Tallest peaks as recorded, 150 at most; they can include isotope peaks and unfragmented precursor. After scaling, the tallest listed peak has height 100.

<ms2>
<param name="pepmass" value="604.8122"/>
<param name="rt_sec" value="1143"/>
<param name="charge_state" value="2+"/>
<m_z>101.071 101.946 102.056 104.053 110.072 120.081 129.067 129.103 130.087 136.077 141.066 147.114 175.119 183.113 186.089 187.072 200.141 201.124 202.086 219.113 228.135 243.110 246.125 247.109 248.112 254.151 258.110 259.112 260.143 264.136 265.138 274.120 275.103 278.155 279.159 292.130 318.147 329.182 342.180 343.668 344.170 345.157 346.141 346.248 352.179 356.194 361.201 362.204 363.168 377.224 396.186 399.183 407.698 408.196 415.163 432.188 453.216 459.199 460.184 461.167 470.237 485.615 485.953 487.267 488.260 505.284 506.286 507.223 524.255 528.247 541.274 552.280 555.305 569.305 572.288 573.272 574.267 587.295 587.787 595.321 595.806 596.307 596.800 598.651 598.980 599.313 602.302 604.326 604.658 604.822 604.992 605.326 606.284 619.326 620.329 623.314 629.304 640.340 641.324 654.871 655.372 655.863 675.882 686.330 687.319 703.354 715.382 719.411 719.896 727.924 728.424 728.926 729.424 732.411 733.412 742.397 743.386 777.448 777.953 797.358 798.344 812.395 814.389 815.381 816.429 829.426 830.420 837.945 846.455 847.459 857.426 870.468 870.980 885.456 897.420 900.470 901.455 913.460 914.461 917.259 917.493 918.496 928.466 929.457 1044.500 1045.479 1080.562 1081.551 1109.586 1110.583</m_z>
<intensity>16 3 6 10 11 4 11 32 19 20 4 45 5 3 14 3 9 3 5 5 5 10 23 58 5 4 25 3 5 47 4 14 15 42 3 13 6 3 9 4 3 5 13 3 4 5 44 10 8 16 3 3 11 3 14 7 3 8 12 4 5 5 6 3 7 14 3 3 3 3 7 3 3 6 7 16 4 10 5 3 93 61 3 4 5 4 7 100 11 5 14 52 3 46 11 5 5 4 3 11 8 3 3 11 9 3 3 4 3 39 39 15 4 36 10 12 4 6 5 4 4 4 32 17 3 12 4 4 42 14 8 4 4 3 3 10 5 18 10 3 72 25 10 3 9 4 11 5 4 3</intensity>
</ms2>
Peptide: QYANLNQVMK
Posterior probability: 99%
Other contenders: none
PTMs: none
Elemental formula: C52H85N15O16S
Theoretical neutral mass: 1207.6019 Da
Mass error: +6.5 ppm
Matched intensity: 54%
Bonds covered: 9 of 9
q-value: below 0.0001
Protein match: 3-methyl-2-oxobutanoate hydroxymethyltransferase (panB, A0A8S0VW86)
Protein's organism: Acididesulfobacillus acetoxydans
Order taken from the database: none
Fragment annotation: y1 +K at 147.114; y2 +M at 278.155; y3 +V at 377.224; y4 +Q at 505.284; y5 +N at 619.326; y6 +L at 732.411; y7 +N at 846.455; y8 +A at 917.493; y9 +Y at 1080.562; b2 +QY at 292.130; b3 +A at 363.168; y1-H2O at 129.103; y1-NH3 at 130.087; y2-H2O at 260.143; y4-NH3 at 488.260; y5-NH3 at 602.302; y6-NH3 at 715.382; y7-NH3 at 829.426; y8-NH3 at 900.470; b2-H2O at 274.120; b2-NH3 at 275.103; b3-H2O at 345.157; b3-NH3 at 346.141; b4-H2O at 459.199; b4-NH3 at 460.184; b5-H2O at 572.288; b5-NH3 at 573.272; b6-H2O at 686.330; b6-NH3 at 687.319; b7-H2O at 814.389; b8-H2O at 913.460; b9-H2O at 1044.500; b9-NH3 at 1045.479; a1 at 101.071; a2 at 264.136; precursor-H2O++ at 595.806; internal AN at 186.089; internal NL-CO at 200.141; internal NL at 228.135; internal NQ at 243.110; internal NLN at 342.180; internal LNQ at 356.194; internal NLNQ at 470.237; imm. M at 104.053; imm. Y at 136.077; a2 13C at 265.138; y2 13C at 279.159; y4 13C at 506.286; precursor-H2O++ 13C at 596.307; y5 13C at 620.329; y6 13C at 733.412; y7 13C at 847.459; b8-H2O 13C at 914.461; y8 13C at 918.496

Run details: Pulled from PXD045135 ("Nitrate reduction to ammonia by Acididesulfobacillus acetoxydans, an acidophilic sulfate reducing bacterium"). Sample: Acididesulfobacillus acetoxydans. Sample details: strain: DSM 29876; material: cells; medium: anoxic basal medium with glycerol and yeast extract; time: mid-exponential phase; treatment: nitrate as electron acceptor (20 mM nitrate). For digestion, trypsin was used. Spectra were acquired by HCD fragmentation; the instrument was Orbitrap Exploris 480.